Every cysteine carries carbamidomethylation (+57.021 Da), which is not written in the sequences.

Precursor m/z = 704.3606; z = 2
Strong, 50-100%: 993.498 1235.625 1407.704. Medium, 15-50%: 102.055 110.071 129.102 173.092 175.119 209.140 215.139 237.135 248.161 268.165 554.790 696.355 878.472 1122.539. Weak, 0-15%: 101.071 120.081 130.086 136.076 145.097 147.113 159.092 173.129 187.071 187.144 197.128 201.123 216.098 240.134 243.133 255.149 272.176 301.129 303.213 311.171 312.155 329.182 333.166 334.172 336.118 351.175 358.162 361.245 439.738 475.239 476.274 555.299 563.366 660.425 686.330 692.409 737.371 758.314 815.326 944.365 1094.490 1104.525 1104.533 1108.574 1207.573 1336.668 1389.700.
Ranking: {"ATLEDGEEFLKR": "99%"}
Mods: none
Elemental formula: C61H98N16O22
Monoisotopic mass: 1406.7042 Da
Precursor error: +1.8 ppm
Protein: Uncharacterized protein (NEMVEDRAFT_v1g242530, A7S372)
Position in protein: 178-189
Species: Nematostella vectensis
Measured neutral mass: 1406.707 Da
Order not shown by the fragments: G6-E7, F9-L10
Annotated peaks: 175.119 (y1); 303.213 (y2); 563.366 (y4); 692.409 (y5); 878.472 (y7); 439.738 (y7²⁺); 993.498 (y8); 1122.539 (y9); 1235.625 (y10); 1336.668 (y11); 173.092 (b2); 1104.533 (y9-H2O); 268.165 (b3-H2O); 145.097 (a2); 1407.704 (precursor); 358.162 (internal LED); 102.055 (imm. E); 120.081 (imm. F)

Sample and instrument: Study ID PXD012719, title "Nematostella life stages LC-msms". The analysed material came from Nematostella vectensis. enzyme=trypsin. The mass spectrometer used for acquisition was Q Exactive. Fragment m/z values are singly charged equivalents where a charge could be assigned, and as recorded otherwise.